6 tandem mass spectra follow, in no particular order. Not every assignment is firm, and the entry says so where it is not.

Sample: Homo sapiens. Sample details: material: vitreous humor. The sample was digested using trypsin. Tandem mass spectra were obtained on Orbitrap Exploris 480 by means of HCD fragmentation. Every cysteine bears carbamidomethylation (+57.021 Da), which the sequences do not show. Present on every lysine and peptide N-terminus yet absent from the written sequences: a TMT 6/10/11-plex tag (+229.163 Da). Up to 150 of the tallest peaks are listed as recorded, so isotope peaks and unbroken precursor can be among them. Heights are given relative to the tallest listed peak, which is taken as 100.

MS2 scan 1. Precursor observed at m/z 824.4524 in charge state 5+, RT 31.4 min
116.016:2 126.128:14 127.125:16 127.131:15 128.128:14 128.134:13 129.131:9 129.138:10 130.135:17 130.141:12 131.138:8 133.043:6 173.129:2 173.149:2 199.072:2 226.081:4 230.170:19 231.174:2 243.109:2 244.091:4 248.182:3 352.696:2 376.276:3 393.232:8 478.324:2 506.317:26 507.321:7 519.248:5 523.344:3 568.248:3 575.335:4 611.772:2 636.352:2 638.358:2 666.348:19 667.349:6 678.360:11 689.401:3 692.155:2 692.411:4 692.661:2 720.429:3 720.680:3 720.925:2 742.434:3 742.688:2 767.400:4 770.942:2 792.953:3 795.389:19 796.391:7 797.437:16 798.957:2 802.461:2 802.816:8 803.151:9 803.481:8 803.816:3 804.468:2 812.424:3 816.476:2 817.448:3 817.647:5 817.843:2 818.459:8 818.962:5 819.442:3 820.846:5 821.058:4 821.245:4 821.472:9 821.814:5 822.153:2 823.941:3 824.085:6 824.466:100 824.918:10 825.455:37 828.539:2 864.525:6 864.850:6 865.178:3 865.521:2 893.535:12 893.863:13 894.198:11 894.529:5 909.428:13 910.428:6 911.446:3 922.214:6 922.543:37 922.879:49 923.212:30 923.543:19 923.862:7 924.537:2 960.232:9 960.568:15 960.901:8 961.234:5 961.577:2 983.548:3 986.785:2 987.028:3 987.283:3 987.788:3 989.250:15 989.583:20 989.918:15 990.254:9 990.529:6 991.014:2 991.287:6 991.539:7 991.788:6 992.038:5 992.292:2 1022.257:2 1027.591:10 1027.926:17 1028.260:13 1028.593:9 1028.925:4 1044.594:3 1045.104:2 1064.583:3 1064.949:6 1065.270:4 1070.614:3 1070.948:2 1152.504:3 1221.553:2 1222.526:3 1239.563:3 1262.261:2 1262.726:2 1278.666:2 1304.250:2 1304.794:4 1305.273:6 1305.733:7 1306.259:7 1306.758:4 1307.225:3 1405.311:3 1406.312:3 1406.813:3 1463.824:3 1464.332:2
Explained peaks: 376.276: y(1)+ +K, 828.539: y(5)+, 864.525: y(13)+++, 893.535: y(14)+++ +S, 922.543: y(15)+++ +S, 960.232: y(16)+++ +I, 989.250: y(17)+++ +S, 1027.591: y(18)+++ +D, 393.232: b(1)+ +Y, 506.317: b(2)+ +I, 666.348: b(3)+ +C, 795.389: b(4)+ +E, 909.428: b(5)+ +N, 1152.504: b(7)+ +QD, 1239.563: b(8)+ +S, 1221.553: b(8)-H2O+, 1222.526: b(8)-NH3+, 990.529: b(13)-NH3++, 478.324: a(2)+, 638.358: a(3)+, 767.400: a(4)+, 820.846: p-NH3^5, 226.081: internal-EN-H2O, 243.109: internal-NQ, 244.091: internal-EN, 133.043: immonium C(cam), 230.170: cleaved tag, 126.128: reporter ion, 127.125: reporter ion, 127.131: reporter ion, 128.128: reporter ion, 128.134: reporter ion, 129.131: reporter ion, 129.138: reporter ion, 130.135: reporter ion, 130.141: reporter ion, 131.138: reporter ion, 231.174: cleaved tag isotope, 507.321: b(2)+ isotope, 667.349: b(3)+ isotope, 796.391: b(4)+ isotope, 893.863: y(14)+++ isotope, 894.198: y(14)+++ 2nd isotope, 894.529: y(14)+++ 3rd isotope, 910.428: b(5)+ isotope, 922.879: y(15)+++ isotope, 923.212: y(15)+++ 2nd isotope, 923.543: y(15)+++ 3rd isotope, 960.568: y(16)+++ isotope, 960.901: y(16)+++ 2nd isotope, 961.234: y(16)+++ 3rd isotope, 989.583: y(17)+++ isotope, 989.918: y(17)+++ 2nd isotope, 990.254: y(17)+++ 3rd isotope, 1027.926: y(18)+++ isotope, 1028.260: y(18)+++ 2nd isotope, 1028.593: y(18)+++ 3rd isotope
Best match: YICENQDSISSKLKECCEKPLLEK as its M+1 isotope
ID confidence: confident, 99%
Matched intensity: 57%; Organism: Homo sapiens; Residues the ladder does not order: K12-K19, P20-E23

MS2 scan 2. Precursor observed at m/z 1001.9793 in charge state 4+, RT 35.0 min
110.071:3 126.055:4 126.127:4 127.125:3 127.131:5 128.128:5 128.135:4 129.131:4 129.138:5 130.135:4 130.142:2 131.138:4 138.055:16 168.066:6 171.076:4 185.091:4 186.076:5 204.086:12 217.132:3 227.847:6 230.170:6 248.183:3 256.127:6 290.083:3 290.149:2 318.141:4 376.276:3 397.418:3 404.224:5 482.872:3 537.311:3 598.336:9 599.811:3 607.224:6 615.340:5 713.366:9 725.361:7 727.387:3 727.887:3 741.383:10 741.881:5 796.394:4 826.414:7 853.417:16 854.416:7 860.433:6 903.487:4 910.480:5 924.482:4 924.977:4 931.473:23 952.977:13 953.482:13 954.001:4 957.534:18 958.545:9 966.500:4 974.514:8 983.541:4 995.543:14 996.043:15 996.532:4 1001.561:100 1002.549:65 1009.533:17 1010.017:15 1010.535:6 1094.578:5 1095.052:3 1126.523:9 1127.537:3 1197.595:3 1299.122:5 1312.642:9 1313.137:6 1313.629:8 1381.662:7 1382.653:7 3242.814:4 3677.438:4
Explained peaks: 404.224: y(4)+, 725.361: y(7)+ +SAY, 796.394: y(8)+ +A, 853.417: y(9)+ +G, 966.500: y(10)+ +L, 1126.523: y(11)+ +C, 1197.595: y(12)+ +A, 1381.662: y(14)+ +P[Oxidation]A, 615.340: b(5)+, 599.811: b(11)++, 741.383: b(14)++ +P[Oxidation]GL, 826.414: b(16)++ +P[Oxidation]G, 924.482: b(18)++ +PV, 952.977: b(19)++ +G, 1009.533: b(20)++ +L, 1094.578: b(22)++ +P[Oxidation]G, 1312.642: b(25)++ +FCE, 607.224: internal-P[Oxidation]GFCE, 230.170: cleaved tag, 126.127: reporter ion, 127.125: reporter ion, 127.131: reporter ion, 128.128: reporter ion, 128.135: reporter ion, 129.131: reporter ion, 129.138: reporter ion, 130.135: reporter ion, 130.142: reporter ion, 131.138: reporter ion, 741.881: b(14)++ isotope, 854.416: y(9)+ isotope, 924.977: b(18)++ isotope, 953.482: b(19)++ isotope, 1313.137: b(25)++ isotope, 1313.629: b(25)++ 2nd isotope, 1382.653: y(14)+ isotope
Best match: GSP[Oxidation]GAP[Oxidation]GEAGRP[Oxidation]GLP[Oxidation]GPVGLP[Oxidation]GFCEP[Oxidation]AACLGASAYASAR
ID confidence: unlikely, 35%
Could also be: another sequence or form (likely, 65%)

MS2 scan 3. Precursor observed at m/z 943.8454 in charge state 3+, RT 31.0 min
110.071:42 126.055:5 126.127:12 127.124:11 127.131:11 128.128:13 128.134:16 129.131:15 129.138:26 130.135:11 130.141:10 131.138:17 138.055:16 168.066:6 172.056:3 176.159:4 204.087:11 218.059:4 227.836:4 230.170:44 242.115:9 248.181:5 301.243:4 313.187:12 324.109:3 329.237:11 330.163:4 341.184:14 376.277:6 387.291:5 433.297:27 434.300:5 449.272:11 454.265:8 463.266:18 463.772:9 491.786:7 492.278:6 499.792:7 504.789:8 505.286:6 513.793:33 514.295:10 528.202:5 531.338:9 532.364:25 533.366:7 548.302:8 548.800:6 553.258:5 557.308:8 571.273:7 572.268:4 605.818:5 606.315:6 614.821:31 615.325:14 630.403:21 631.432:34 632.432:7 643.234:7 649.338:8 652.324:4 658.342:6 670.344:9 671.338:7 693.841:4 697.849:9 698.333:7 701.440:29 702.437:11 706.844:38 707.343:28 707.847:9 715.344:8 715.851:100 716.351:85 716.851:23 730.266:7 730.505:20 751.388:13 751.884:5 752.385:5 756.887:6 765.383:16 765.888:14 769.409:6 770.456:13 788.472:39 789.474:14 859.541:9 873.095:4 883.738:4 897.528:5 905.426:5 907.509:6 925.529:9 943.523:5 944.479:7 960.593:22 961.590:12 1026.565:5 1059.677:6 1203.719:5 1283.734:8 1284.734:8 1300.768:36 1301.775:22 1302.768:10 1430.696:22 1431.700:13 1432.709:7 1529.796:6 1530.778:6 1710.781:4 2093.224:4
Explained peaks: -
Best match: not identified

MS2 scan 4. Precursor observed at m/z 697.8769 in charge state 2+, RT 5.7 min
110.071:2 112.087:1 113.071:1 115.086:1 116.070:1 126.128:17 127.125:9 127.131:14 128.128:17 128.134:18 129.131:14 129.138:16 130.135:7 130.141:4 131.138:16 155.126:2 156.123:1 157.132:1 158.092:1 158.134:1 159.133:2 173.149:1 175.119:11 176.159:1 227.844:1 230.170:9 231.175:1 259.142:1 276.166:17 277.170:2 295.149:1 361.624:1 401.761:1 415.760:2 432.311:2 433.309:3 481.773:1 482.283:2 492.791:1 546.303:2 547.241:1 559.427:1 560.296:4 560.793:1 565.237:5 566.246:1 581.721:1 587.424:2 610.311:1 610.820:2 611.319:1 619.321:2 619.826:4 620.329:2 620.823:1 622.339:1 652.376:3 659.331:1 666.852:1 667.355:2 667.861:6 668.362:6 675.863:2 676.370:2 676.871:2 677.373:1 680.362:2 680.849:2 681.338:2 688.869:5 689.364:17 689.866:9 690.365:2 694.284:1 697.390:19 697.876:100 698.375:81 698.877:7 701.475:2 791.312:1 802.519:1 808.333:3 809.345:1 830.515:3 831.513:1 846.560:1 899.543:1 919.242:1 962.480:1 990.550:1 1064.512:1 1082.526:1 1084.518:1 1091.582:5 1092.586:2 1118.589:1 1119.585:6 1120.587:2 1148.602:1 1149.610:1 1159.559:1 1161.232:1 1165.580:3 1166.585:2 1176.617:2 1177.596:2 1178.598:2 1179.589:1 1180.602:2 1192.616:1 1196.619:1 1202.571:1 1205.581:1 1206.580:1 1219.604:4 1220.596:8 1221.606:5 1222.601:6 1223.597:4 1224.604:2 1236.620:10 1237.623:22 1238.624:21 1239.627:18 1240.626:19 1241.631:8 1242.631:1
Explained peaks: 175.119: y(1)+ +R, 276.166: y(2)+ +T, 565.237: y(4)+ +CE, 694.284: y(5)+ +Q[Deamidated], 808.333: y(6)+ +N, 587.424: b(1)+ +K, 701.475: b(2)+ +N, 830.515: b(3)+ +Q[Deamidated], 990.550: b(4)+ +C, 1119.585: b(5)+ +E, 560.296: b(5)++, 610.820: b(6)++ +T, 158.092: y(1)-NH3+, 259.142: y(2)-NH3+, 791.312: y(6)-NH3+, 559.427: a(1)+, 802.519: a(3)+, 688.869: p-H2O++, 689.364: p-NH3++, 697.876: p++, 112.087: immonium R-NH3, 230.170: cleaved tag, 126.128: reporter ion, 127.125: reporter ion, 127.131: reporter ion, 128.128: reporter ion, 128.134: reporter ion, 129.131: reporter ion, 129.138: reporter ion, 130.135: reporter ion, 130.141: reporter ion, 131.138: reporter ion, 231.175: cleaved tag isotope, 277.170: y(2)+ isotope, 560.793: b(5)++ isotope, 611.319: b(6)++ isotope, 689.866: p-NH3++ isotope, 690.365: p-NH3++ 2nd isotope, 698.375: p++ isotope, 698.877: p++ 2nd isotope, 831.513: b(3)+ isotope, 1120.587: b(5)+ isotope
Best match: KNQ[Deamidated]CETR
ID confidence: confident, 99%
Matched intensity: 62%; Organism: Homo sapiens; Residues the ladder does not order: none

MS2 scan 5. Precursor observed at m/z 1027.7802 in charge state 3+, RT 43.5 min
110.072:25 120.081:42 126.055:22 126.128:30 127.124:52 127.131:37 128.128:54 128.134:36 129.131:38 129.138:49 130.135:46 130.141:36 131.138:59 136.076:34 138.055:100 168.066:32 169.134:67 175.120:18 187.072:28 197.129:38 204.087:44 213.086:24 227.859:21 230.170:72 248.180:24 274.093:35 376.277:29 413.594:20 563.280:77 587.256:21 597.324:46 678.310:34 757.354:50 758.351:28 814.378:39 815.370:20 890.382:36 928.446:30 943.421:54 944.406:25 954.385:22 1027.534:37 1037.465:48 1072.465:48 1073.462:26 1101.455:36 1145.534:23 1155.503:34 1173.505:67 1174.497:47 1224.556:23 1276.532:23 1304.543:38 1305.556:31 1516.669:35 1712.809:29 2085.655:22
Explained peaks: 175.120: y(1)+ +R, 563.280: y(5)+, 678.310: y(6)+ +D, 954.385: y(8)+ +M[Oxidation]E, 1101.455: y(9)+ +F, 597.324: b(3)+ +GYF, 757.354: b(4)+ +C, 814.378: b(5)+ +G, 943.421: b(6)+ +E, 1072.465: b(7)+ +E, 1173.505: b(8)+ +T, 1304.543: b(9)+ +M, 890.382: y(8)-CH4SO+, 1155.503: b(8)-H2O+, 169.134: internal-PV-CO, 187.072: internal-GE, 197.129: internal-PV, 120.081: immonium F, 136.076: immonium Y, 230.170: cleaved tag, 126.128: reporter ion, 127.124: reporter ion, 127.131: reporter ion, 128.128: reporter ion, 128.134: reporter ion, 129.131: reporter ion, 129.138: reporter ion, 130.135: reporter ion, 130.141: reporter ion, 131.138: reporter ion, 758.351: b(4)+ isotope, 1073.462: b(7)+ isotope, 1305.556: b(9)+ isotope
Best match: GYFCGEETMPVYESVFM[Oxidation]EDGETTR as its M+2 isotope
ID confidence: confident, 99%
Matched intensity: 65%; Organism: Homo sapiens; Residues the ladder does not order: G1-F3, P10-V15, M17-E18, G20-T23

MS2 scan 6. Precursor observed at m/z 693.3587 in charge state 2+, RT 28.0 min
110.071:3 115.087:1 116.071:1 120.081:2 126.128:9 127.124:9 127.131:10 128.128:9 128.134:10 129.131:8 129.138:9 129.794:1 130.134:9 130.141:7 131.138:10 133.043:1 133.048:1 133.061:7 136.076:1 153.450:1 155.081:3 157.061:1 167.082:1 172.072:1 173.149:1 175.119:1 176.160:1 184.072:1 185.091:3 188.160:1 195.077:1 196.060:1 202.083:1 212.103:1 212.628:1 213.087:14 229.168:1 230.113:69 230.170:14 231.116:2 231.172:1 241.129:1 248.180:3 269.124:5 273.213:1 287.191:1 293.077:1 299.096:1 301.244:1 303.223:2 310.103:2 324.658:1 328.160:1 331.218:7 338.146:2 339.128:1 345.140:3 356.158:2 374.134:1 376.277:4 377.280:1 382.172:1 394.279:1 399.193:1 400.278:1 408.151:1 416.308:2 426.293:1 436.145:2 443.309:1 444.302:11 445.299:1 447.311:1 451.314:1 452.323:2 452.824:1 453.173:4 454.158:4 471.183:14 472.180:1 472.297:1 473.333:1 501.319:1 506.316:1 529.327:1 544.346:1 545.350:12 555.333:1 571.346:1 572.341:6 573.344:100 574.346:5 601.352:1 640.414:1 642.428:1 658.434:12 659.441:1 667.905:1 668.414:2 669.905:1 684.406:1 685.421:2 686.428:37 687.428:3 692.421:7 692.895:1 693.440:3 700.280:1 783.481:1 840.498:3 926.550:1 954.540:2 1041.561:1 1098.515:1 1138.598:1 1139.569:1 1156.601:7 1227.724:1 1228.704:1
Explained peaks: 133.061: y(1)+ +N, 230.113: y(2)+ +P, 345.140: y(3)+ +D, 331.218: b(1)+ +T, 444.302: b(2)+ +L, 573.344: b(3)+ +E, 686.428: b(4)+ +I, 783.481: b(5)+ +P, 840.498: b(6)+ +G, 954.540: b(7)+ +N, 1156.601: b(9)+ +SD, 212.103: y(2)-H2O+, 213.087: y(2)-NH3+, 426.293: b(2)-H2O+, 555.333: b(3)-H2O+, 668.414: b(4)-H2O+, 1138.598: b(9)-H2O+, 1139.569: b(9)-NH3+, 303.223: a(1)+, 416.308: a(2)+, 545.350: a(3)+, 658.434: a(4)+, 926.550: a(7)+, 155.081: internal-PG, 172.072: internal-GN, 184.072: internal-NS-H2O, 202.083: internal-NS, 269.124: internal-PGN, 356.158: internal-PGNS, 471.183: internal-PGNSD, 230.170: cleaved tag, 126.128: reporter ion, 127.124: reporter ion, 127.131: reporter ion, 128.128: reporter ion, 128.134: reporter ion, 129.131: reporter ion, 129.138: reporter ion, 130.134: reporter ion, 130.141: reporter ion, 131.138: reporter ion, 231.116: y(2)+ isotope, 231.172: cleaved tag isotope, 574.346: b(3)+ isotope, 659.441: a(4)+ isotope, 687.428: b(4)+ isotope
Best match: TLEIPGNSDPN
ID confidence: confident, 99%
Matched intensity: 82%; Residues the ladder does not order: none